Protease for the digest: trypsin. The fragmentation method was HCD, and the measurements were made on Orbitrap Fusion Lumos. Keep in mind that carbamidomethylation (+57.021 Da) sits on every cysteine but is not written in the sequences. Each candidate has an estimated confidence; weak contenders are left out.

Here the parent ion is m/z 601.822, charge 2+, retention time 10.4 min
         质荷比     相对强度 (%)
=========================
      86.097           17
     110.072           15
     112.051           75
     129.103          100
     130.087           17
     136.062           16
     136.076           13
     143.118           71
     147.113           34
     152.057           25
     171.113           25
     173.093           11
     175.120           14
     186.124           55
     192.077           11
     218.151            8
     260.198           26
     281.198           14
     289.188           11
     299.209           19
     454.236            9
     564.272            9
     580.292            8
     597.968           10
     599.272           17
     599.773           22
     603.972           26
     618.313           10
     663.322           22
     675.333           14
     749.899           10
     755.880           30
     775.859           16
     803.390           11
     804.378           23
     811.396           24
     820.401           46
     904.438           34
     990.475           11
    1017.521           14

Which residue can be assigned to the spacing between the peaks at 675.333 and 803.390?
The separation is 128.057, consistent with glutamine (Q) at residue mass 128.059.

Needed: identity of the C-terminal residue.
Lysine (K).

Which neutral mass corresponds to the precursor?
1201.629 Da, obtained as 2 × (m/z − 1.00728).

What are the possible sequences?
GKITQEAADAAK
Posterior probability: 99%

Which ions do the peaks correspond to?
147.113 -> y1; 218.151 -> y2; 289.188 -> y3; 675.333 -> y7; 803.390 -> y8; 904.438 -> y9; 1017.521 -> y10; 186.124 -> b2; 299.209 -> b3; 129.103 -> y1-H2O; 130.087 -> y1-NH3; 281.198 -> b3-H2O; 86.097 -> imm(L/I)

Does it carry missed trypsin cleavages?
No cut occurred after K2, so the count is 1.